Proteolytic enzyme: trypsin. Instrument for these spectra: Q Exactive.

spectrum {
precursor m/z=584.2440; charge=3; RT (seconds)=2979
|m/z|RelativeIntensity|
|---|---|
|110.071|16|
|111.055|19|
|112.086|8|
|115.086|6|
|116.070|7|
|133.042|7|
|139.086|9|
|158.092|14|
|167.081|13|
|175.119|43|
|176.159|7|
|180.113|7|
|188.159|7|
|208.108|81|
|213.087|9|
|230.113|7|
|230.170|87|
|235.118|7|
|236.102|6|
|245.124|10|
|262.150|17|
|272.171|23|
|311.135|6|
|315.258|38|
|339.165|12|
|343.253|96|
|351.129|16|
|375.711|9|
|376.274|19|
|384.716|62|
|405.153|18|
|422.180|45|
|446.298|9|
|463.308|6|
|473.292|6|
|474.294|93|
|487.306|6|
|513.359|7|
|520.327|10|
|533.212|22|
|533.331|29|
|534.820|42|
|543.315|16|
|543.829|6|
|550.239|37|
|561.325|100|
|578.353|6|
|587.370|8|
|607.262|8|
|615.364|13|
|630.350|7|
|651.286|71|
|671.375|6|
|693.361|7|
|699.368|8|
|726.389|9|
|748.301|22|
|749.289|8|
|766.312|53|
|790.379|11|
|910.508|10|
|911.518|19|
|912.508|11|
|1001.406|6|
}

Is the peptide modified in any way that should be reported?
Yes, this peptide has a TMT 6/10/11-plex tag on the N-terminus, carbamidomethylation on C4, phosphorylation on S5 and carbamidomethylation on C10.

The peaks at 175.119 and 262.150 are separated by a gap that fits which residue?
Delta = 87.031; match: serine (S) (residue mass 87.032).

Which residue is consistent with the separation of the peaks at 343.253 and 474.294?
The match is methionine (M): gap 131.041, residue mass 131.040.

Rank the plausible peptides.
(+229.16)-IMSC(+57.02)S(+79.97)PDTQC(+57.02)SR, probability 0.98

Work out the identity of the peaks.
175.119  y1
262.150  y2
422.180  y3
550.239  y4
651.286  y5
766.312  y6
343.253  b1
474.294  b2
561.325  b3
158.092  y1-NH3
245.124  y2-NH3
405.153  y3-NH3
533.212  y4-NH3
748.301  y6-H2O
749.289  y6-NH3
543.315  b3-H2O
790.379  b5-H3PO4
315.258  a1
446.298  a2
533.331  a3
213.087  internal PD
230.113  internal TQ
112.086  imm(R-NH3)
133.042  imm(C(cam))
230.170  whole tag

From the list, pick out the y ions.
y1, y2, y3, y4, y5 and y6.

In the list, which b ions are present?
b1, b2 and b3.

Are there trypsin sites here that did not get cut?
None were missed.